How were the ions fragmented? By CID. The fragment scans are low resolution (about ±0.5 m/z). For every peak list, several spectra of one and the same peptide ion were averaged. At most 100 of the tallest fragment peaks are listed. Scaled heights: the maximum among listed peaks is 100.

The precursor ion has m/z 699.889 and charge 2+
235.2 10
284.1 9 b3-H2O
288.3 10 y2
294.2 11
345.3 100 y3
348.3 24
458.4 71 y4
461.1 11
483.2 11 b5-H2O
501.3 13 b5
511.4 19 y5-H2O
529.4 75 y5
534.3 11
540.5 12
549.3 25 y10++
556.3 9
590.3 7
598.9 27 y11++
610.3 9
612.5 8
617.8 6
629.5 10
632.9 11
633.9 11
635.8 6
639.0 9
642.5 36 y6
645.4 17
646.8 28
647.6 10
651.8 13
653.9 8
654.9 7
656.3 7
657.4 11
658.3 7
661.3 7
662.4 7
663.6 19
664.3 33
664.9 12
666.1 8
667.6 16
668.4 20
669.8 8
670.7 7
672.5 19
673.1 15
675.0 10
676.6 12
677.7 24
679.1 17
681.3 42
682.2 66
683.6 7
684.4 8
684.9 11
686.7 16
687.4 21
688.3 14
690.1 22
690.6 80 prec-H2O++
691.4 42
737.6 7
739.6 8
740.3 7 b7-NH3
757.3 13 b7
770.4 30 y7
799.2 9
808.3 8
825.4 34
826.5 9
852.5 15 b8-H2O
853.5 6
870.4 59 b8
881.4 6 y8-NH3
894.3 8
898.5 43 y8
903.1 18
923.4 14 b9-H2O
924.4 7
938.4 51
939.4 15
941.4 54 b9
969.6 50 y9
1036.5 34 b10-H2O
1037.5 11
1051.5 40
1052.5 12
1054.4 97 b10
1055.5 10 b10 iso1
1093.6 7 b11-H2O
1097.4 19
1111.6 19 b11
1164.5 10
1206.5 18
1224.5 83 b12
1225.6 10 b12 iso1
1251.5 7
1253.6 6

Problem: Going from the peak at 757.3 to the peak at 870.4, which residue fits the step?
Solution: They sit 113.1 apart, and that matches leucine or isoleucine (L/I) (residue mass 113.1).

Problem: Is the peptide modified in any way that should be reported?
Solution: None to report.

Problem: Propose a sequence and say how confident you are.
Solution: DSVQAQQIALGLR (confident, 99%)

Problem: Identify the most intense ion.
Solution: The identity of the m/z 345.3 peak is y3: the last 3 residues (GLR), charge 1+.

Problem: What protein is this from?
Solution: Probable 5-methyltetrahydropteroyltriglutamate--homocysteine methyltransferase (met26, Q9UT19), residues 581 to 593.